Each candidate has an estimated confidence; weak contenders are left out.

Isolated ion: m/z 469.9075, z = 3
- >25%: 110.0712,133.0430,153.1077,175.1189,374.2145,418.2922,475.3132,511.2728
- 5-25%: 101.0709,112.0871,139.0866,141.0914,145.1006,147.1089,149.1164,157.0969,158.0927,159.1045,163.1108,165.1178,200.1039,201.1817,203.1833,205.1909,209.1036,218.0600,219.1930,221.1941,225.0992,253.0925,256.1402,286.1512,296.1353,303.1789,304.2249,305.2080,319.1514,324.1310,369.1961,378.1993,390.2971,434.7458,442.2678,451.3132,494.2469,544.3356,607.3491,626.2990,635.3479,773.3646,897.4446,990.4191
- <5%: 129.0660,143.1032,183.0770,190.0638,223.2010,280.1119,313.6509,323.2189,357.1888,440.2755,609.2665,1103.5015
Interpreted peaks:
175.1189 → y1 +R
303.1789 → y2 +Q
374.2145 → y3 +A
511.2728 → y4 +H
256.1402 → y4(2+)
626.2990 → y5 +D
313.6509 → y5(2+)
773.3646 → y6 +F
990.4191 → y8 +GC[+57.0215]
418.2922 → b1 +[+304.2054]-L
475.3132 → b2 +G
635.3479 → b3 +C[+57.0215]
897.4446 → b5 +FD
158.0927 → y1-NH3
286.1512 → y2-NH3
357.1888 → y3-NH3
494.2469 → y4-NH3
390.2971 → a1
607.3491 → a3
190.0638 → int. GC[+57.0215]-CO
200.1039 → int. AQ
209.1036 → int. HA
218.0600 → int. GC[+57.0215]
225.0992 → int. DH-CO
253.0925 → int. DH
324.1310 → int. DHA
101.0709 → immonium Q
110.0712 → immonium H
112.0871 → immonium R-NH3
133.0430 → immonium C(cam)
Candidates:
1. [+304.2054]-LGC[+57.0215]FDHAQR	almost certain
Precursor mass error: -1.8 ppm
Matched intensity: 62%
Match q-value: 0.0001
Order not fixed by the main ion series: none

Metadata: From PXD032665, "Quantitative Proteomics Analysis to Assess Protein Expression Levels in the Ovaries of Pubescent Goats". Species of origin: Capra hircus. Experimental condition: strain: Anhui white goat; material: ovary; itraq mix: prepubertal and pubertal ovaries. Protein cleavage by trypsin. The measurements were made on Q Exactive HF.